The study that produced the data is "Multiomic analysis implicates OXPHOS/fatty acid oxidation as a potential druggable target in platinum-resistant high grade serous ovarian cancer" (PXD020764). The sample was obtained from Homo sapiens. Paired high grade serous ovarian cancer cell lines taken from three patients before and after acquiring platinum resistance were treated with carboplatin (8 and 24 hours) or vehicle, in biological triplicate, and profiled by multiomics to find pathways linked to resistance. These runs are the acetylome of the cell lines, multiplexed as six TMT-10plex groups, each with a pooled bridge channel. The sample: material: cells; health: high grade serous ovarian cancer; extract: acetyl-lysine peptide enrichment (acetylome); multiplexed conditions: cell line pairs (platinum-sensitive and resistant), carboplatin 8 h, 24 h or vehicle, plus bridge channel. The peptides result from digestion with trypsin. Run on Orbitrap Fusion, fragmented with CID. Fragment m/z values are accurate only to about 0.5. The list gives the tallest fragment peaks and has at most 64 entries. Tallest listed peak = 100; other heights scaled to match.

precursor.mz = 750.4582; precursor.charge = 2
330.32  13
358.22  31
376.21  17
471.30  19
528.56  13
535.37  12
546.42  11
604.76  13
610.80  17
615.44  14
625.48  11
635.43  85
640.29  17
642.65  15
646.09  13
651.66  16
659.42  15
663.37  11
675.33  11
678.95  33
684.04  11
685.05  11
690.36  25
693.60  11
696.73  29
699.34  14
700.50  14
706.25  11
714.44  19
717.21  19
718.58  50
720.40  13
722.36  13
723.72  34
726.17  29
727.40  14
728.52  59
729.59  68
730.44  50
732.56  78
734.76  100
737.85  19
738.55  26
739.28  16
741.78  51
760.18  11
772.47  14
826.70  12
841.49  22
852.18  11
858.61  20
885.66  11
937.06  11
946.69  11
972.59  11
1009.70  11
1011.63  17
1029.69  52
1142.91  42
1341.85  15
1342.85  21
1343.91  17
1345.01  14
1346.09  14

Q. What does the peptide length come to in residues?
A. The peptide is 11 residues long.

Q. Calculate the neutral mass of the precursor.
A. Computed: 1498.902 Da. Method: (m/z − 1.00728) × 2.

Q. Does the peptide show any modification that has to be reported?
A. Yes, list a TMT 6/10/11-plex tag on the N-terminus and acetylation on K7.

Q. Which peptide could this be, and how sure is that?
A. [TMT6plex]-QLGSILK[Acetyl]TNVR
Estimated probability: 99%

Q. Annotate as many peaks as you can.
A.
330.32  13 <a1 or y5^2>
358.22  31 <b1>
376.21  17 <?>
471.30  19 <b2>
528.56  13 <b3>
535.37  12 <?>
546.42  11 <?>
604.76  13 <?>
610.80  17 <?>
615.44  14 <b4>
625.48  11 <?>
635.43  85 <?>
640.29  17 <?>
642.65  15 <?>
646.09  13 <?>
651.66  16 <?>
659.42  15 <y5>
663.37  11 <?>
675.33  11 <?>
678.95  33 <?>
684.04  11 <?>
685.05  11 <?>
690.36  25 <?>
693.60  11 <?>
696.73  29 <?>
699.34  14 <?>
700.50  14 <?>
706.25  11 <?>
714.44  19 <?>
717.21  19 <?>
718.58  50 <?>
720.40  13 <?>
722.36  13 <?>
723.72  34 <?>
726.17  29 <?>
727.40  14 <?>
728.52  59 <b5>
729.59  68 <?>
730.44  50 <?>
732.56  78 <?>
734.76  100 <?>
737.85  19 <?>
738.55  26 <?>
739.28  16 <?>
741.78  51 <precursor-H2O^2>
760.18  11 <?>
772.47  14 <y6>
826.70  12 <?>
841.49  22 <b6>
852.18  11 <?>
858.61  20 <?>
885.66  11 <y7>
937.06  11 <?>
946.69  11 <?>
972.59  11 <y8>
1009.70  11 <?>
1011.63  17 <b7>
1029.69  52 <y9>
1142.91  42 <y10>
1341.85  15 <?>
1342.85  21 <?>
1343.91  17 <?>
1345.01  14 <?>
1346.09  14 <?>